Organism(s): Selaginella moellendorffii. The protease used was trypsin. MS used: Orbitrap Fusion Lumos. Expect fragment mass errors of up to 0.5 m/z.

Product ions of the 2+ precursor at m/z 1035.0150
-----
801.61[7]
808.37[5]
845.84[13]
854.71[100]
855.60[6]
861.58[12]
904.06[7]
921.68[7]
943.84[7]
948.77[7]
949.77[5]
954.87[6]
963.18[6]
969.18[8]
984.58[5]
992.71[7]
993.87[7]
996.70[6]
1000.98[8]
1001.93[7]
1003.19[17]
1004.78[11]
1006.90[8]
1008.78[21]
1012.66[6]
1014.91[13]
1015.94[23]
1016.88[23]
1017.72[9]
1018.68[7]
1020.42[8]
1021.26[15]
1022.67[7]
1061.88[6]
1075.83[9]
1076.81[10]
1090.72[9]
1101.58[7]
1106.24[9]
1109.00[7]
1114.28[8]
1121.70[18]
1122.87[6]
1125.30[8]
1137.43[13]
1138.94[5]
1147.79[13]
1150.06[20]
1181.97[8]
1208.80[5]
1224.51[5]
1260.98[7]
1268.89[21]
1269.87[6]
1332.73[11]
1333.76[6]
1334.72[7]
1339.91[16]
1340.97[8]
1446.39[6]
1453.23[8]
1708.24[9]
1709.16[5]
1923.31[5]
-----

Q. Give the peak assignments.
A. b8 = 801.61, y16-H2O++ = 845.84, y16++ = 854.71, y8 = 861.58, b9 = 948.77, y9 = 1008.78, b10 = 1061.88, y10 = 1121.70, y10 13C = 1122.87, b11 = 1208.80, y11 = 1268.89, y11 13C = 1269.87, y12 = 1339.91, y12 13C = 1340.97, y16 = 1708.24, y16 13C = 1709.16, b18 = 1923.31

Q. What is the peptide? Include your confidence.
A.
  DFVPSALAFLM[Oxidation]NGESDIVK	very high, 99%

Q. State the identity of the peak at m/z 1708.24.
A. That peak, m/z 1708.24, is y16: the last 16 residues (PSALAFLMNGESDIVK), charge 1+.

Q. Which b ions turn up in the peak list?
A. b8, b9, b10, b11 and b18.

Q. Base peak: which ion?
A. That's y16++ at m/z 854.71, in other words the last 16 residues (PSALAFLMNGESDIVK), charge 2+.